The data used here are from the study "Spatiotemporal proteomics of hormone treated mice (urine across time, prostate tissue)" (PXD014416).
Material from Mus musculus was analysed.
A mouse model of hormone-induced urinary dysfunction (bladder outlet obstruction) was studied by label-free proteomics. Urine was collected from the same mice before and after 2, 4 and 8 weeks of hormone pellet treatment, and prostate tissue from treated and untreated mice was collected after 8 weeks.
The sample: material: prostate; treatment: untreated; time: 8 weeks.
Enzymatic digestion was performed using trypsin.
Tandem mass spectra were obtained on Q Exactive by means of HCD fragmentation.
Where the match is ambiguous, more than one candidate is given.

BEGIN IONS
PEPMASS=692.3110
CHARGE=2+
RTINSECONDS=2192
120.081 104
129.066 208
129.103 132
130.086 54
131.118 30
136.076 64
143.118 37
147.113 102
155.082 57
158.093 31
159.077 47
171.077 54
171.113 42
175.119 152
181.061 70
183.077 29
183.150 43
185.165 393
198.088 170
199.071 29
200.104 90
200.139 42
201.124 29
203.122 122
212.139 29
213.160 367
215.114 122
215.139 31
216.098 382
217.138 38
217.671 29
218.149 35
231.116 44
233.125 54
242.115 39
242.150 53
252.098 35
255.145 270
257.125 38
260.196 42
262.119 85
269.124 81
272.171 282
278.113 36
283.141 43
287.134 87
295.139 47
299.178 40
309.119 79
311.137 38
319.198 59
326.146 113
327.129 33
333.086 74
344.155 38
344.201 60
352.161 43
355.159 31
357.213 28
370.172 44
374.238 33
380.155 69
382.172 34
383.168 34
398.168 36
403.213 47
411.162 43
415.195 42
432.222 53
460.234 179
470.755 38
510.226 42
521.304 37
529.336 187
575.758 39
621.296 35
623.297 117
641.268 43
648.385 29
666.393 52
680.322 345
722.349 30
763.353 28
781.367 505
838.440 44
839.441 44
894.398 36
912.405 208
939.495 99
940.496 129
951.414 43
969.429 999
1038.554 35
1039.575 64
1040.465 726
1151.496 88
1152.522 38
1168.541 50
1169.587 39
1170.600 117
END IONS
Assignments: 175.119 -> y1, 272.171 -> y2, 403.213 -> y3, 460.234 -> y4, 623.297 -> y5, 680.322 -> y6, 781.367 -> y7, 912.405 -> y8, 969.429 -> y9, 1040.465 -> y10, 129.066 -> b2, 216.098 -> b3, 344.155 -> b4, 415.195 -> b5, 158.093 -> y1-NH3, 255.145 -> y2-NH3, 763.353 -> y7-H2O, 894.398 -> y8-H2O, 951.414 -> y9-H2O, 1151.496 -> y11-NH3, 575.758 -> y11-H2O++, 198.088 -> b3-H2O, 326.146 -> b4-H2O, 327.129 -> b4-NH3, 398.168 -> b5-NH3, 159.077 -> int(AS), 200.104 -> int(QA), 257.125 -> int(QAG), 269.124 -> int(ASQ-H2O), 278.113 -> int(GYG), 287.134 -> int(ASQ), 136.076 -> Imm-Y
Proposed sequence: GASQAGMTGYGMPR, probability 99%
PTMs: none
Formula: C56H90N18O19S2
Theoretical neutral mass: 1382.6071 Da
Error: +0.2 ppm
Backbone bonds with an ion: 12 of 13
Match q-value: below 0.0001
Observed mass: 1382.607 Da
Residues the ladder does not order: G1-A2
Probably co-isolated: VIMVTGDHPITAK, 2+, precursor 691.38. Ions: 147.113 -> y1, 213.160 -> b2, 218.149 -> y2, 319.198 -> y3, 344.201 -> b3, 529.336 -> y5, 666.393 -> y6, 838.440 -> y8, 939.495 -> y9, 1038.554 -> y10